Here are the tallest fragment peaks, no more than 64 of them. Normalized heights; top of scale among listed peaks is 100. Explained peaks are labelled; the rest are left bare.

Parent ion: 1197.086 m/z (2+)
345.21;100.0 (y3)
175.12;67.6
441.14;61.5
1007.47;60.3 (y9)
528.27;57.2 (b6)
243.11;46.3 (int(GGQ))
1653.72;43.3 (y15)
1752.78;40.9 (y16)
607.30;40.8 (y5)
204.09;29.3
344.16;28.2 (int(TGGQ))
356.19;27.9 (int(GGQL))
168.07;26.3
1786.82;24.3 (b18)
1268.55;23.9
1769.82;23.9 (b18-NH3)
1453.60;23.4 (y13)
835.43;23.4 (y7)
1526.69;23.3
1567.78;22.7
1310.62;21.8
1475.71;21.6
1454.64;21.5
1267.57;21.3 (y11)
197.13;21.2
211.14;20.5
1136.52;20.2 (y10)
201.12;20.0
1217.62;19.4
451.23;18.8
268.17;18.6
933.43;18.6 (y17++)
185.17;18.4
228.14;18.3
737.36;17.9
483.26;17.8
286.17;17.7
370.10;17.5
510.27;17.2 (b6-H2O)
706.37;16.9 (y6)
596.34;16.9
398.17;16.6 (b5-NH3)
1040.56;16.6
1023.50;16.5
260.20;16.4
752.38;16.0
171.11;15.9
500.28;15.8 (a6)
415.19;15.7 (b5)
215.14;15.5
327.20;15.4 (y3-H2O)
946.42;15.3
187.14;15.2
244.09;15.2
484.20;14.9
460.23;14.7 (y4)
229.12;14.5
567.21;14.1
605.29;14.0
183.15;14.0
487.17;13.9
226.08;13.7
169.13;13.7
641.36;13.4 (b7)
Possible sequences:
- ATGGQLIVSLADMEGDEVFDPTK, probability 0.99
Molecular formula: C103H165N25O38S; Monoisotopic mass: 2392.1468 Da; Matched intensity: 47%; Backbone bonds with an ion: 13 of 22; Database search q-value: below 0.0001; Residues the ladder does not order: A1-Q5, S9-L10, A11-D12, G15-D16, P21-K23

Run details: Sample species: Schistosoma mansoni. The study maps the proteins of the esophagus and gut of adult Schistosoma mansoni to find vaccine candidates targeted by protective immunity. Dissected esophageal fragments and male heads were compared by shotgun proteomics with the posterior third of the male body, used as a reference proteome for relative quantification. Conditions of this sample: material: male posterior third (back end); time: adult, 45 days after mouse infection; sex: male. The peptides come from proteins digested with trypsin.